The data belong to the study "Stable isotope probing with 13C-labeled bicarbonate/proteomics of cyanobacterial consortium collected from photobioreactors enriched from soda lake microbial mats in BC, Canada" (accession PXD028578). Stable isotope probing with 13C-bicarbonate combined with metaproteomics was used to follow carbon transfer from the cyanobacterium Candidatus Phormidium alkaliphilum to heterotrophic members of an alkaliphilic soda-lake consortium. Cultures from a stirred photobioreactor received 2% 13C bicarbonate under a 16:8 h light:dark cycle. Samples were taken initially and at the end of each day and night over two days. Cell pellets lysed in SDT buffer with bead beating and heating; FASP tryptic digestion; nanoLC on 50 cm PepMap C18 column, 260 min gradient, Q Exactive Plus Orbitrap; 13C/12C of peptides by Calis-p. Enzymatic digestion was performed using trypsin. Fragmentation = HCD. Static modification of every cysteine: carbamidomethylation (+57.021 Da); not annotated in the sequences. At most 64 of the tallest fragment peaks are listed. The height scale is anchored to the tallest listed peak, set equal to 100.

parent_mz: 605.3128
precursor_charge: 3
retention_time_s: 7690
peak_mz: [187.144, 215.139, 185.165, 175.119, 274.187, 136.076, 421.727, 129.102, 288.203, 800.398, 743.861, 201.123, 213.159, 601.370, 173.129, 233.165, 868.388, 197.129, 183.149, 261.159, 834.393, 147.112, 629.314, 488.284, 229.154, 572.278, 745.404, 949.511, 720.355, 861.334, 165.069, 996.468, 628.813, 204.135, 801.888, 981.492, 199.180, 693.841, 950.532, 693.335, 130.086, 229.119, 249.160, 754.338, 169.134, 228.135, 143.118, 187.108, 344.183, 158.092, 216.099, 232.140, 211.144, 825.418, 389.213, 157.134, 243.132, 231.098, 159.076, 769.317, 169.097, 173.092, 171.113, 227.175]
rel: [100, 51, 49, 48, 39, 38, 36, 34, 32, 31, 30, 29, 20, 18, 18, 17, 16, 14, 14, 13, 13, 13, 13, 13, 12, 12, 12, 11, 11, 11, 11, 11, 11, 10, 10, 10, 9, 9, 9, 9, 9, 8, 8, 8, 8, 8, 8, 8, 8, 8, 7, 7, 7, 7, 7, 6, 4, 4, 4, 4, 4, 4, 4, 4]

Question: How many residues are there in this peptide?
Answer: Peptide length = 16 residues.

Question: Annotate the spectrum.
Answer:
- y1 +R, 175.119
- y2 +L, 288.203
- y7 2+, 421.727
- y10 2+ +GED, 572.278
- y11 2+ +L, 628.813
- y12 2+ +E, 693.335
- y13 2+ +T, 743.861
- y14 2+ +L, 800.398
- b2 +TL, 215.139
- y1-NH3, 158.092
- y7-NH3, 825.418
- b2-H2O, 197.129
- a2, 187.144
- internal-LTE, 344.183
- y11 2+ 13C, 629.314
- y12 2+ 13C, 693.841

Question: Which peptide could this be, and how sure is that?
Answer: TLLTELGEDPDREGLR
How sure: 0.99